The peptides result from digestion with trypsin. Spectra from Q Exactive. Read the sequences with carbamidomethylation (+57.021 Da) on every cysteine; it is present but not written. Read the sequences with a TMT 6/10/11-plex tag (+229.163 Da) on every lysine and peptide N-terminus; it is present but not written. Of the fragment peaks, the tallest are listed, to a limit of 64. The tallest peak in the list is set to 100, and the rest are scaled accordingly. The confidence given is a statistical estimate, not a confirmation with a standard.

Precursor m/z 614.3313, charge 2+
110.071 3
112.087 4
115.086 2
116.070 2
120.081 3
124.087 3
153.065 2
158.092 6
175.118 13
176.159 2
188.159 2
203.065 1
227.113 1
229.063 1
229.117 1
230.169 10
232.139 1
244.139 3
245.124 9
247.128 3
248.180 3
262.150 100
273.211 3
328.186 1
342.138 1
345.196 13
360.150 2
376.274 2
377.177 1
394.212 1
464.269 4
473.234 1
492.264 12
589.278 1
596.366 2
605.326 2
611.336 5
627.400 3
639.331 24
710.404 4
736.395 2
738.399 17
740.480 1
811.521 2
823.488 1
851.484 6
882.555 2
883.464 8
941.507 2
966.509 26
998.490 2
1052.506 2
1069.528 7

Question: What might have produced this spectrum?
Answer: DFFVLDSR
Match confidence: very high, 99%

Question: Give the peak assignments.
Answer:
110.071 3 none
112.087 4 imm(R-NH3)
115.086 2 none
116.070 2 none
120.081 3 imm(F)
124.087 3 none
153.065 2 none
158.092 6 y1-NH3
175.118 13 y1
176.159 2 none
188.159 2 none
203.065 1 internal DS
227.113 1 none
229.063 1 none
229.117 1 internal LD
230.169 10 cleaved tag
232.139 1 none
244.139 3 y2-H2O
245.124 9 y2-NH3
247.128 3 none
248.180 3 none
262.150 100 y2
273.211 3 none
328.186 1 internal VLD
342.138 1 none
345.196 13 b1
360.150 2 y3-NH3
376.274 2 none
377.177 1 y3
394.212 1 internal FFV
464.269 4 a2
473.234 1 y4-NH3
492.264 12 b2
589.278 1 none
596.366 2 none
605.326 2 precursor-H2O++
611.336 5 a3
627.400 3 none
639.331 24 b3
710.404 4 a4
736.395 2 y6
738.399 17 b4
740.480 1 none
811.521 2 none
823.488 1 a5
851.484 6 b5
882.555 2 none
883.464 8 y7
941.507 2 none
966.509 26 b6
998.490 2 none
1052.506 2 none
1069.528 7 none

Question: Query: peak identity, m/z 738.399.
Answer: Identity of m/z 738.399: b4 - the first 4 residues (DFFV), charge 1+.